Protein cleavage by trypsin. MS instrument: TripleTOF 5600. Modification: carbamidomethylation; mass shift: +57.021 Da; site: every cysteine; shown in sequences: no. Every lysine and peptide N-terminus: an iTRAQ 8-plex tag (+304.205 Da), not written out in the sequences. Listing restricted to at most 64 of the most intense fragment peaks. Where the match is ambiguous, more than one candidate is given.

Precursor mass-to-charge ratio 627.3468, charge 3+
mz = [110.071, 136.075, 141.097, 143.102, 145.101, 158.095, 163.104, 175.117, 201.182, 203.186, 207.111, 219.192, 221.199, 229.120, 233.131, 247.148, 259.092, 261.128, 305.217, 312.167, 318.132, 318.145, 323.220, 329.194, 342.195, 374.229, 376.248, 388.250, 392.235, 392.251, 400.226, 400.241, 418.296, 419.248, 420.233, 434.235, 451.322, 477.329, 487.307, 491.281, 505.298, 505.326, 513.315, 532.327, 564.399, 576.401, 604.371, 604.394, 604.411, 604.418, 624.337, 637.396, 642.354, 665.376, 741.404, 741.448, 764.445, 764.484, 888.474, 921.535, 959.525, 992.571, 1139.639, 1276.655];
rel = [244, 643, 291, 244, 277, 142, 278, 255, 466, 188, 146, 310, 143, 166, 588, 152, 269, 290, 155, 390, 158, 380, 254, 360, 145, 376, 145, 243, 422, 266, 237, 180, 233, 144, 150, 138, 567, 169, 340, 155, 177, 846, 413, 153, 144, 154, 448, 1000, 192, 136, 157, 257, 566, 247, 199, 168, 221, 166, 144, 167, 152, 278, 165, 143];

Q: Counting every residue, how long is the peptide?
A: Its length is 15 residues.

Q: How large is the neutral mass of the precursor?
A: First m/z − 1.00728, then × 3: 1879.019 Da.

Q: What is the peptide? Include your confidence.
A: SIVPYGAFVEIAPGR
Chance of being right: 0.99
Could also be: -

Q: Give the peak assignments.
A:
| m/z | ion |
|---|---|
| 136.08 | imm(Y) |
| 158.10 | y_1-NH3 |
| 175.12 | y_1 |
| 229.12 | VE internal |
| 247.15 | FV internal |
| 312.17 | y_3-NH3 |
| 318.15 | PYG internal |
| 329.19 | y_3 |
| 342.20 | VEI internal |
| 392.25 | b_1 |
| 400.23 | y_4 |
| 477.33 | a_2 |
| 487.31 | b_2-H2O |
| 505.33 | b_2 |
| 513.32 | y_5 |
| 576.40 | a_3 |
| 604.39 | b_3 |
| 624.34 | y_6-H2O |
| 642.35 | y_6 |
| 741.40 | y_7 |
| 888.47 | y_8 |
| 921.54 | b_6 |
| 959.53 | y_9 |
| 992.57 | b_7 |
| 1139.64 | b_8 |
| 1276.66 | y_12 |